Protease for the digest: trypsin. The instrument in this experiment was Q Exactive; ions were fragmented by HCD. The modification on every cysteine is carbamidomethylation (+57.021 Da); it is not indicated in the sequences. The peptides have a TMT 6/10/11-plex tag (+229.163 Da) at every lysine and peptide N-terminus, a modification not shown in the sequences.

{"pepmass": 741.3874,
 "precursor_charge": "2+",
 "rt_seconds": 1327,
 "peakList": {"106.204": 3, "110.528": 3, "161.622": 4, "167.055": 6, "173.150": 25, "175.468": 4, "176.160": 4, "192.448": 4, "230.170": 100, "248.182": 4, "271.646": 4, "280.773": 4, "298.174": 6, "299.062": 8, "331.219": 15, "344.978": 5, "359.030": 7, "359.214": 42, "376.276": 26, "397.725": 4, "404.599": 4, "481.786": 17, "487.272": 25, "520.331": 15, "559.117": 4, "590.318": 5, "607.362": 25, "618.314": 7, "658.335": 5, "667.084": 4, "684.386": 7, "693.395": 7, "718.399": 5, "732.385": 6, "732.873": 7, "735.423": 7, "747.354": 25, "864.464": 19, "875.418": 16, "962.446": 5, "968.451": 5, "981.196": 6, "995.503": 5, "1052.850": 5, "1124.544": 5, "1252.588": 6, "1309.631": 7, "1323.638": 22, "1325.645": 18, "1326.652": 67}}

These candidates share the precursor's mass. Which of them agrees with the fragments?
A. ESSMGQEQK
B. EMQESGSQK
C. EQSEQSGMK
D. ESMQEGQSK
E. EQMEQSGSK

(E)

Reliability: 99%
Interpreted peaks: 230.170 is cleaved tag | 331.219 is a1 | 359.214 is b1 | 376.276 is y1 | 487.272 is b2 | 520.331 is y3 | 590.318 is a3 | 607.362 is y4 | 618.314 is b3 | 718.399 is y5-NH3 | 732.385 is parent-H2O(2+) | 732.873 is parent-NH3(2+) | 735.423 is y5 | 747.354 is b4 | 864.464 is y6 | 875.418 is b5 | 962.446 is b6 | 995.503 is y7